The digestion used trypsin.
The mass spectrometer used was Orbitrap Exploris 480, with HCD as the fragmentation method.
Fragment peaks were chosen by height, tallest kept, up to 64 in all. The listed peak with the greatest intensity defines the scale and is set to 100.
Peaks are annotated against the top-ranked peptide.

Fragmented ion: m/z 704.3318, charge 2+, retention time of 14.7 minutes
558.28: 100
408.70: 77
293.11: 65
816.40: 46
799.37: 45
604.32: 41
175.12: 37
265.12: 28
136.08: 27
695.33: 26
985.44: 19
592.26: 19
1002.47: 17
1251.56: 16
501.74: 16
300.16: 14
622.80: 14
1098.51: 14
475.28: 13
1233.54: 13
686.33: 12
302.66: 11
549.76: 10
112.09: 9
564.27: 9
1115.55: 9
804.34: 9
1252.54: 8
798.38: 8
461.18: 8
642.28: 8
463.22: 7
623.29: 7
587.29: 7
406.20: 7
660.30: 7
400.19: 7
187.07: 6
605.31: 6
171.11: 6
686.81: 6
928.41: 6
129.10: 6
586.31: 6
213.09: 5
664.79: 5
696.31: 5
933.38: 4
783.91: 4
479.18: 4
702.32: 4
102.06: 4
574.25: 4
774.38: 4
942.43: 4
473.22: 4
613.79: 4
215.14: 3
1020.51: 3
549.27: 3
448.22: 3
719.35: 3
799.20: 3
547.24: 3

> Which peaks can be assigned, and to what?
y(1) = 175.12 | y(4) = 475.28 | y(5) = 604.32 | y(6) = 719.35 | y(7) = 816.40 | y(7)²⁺ = 408.70 | y(8)²⁺ = 473.22 | y(9) = 1002.47 | y(9)²⁺ = 501.74 | y(10) = 1115.55 | y(10)²⁺ = 558.28 | y(11)²⁺ = 622.80 | b(2) = 293.11 | b(3) = 406.20 | b(4) = 463.22 | b(5) = 592.26 | b(7) = 804.34 | b(8) = 933.38 | b(11) = 1233.54 | y(5)-H2O = 586.31 | y(5)-NH3 = 587.29 | y(6)-NH3 = 702.32 | y(7)-H2O = 798.38 | y(7)-NH3 = 799.37 | y(7)-NH3²⁺ = 400.19 | y(8)-NH3 = 928.41 | y(9)-NH3 = 985.44 | y(10)-NH3 = 1098.51 | y(10)-H2O²⁺ = 549.27 | y(10)-NH3²⁺ = 549.76 | y(11)-H2O²⁺ = 613.79 | b(5)-H2O = 574.25 | a(2) = 265.12 | a(5) = 564.27 | parent-H2O²⁺ = 695.33 | int. LG = 171.11 | int. GE = 187.07 | int. PD = 213.09 | int. ELG = 300.16 | int. PDESGR = 642.28 | imm(E) = 102.06 | imm(R-NH3) = 112.09 | imm(Y) = 136.08

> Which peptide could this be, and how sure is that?
1. YELGEPDESGRR: confident

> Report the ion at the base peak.
The peak at m/z 558.28 belongs to y(10)²⁺, i.e. the last 10 residues (LGEPDESGRR), charge 2+.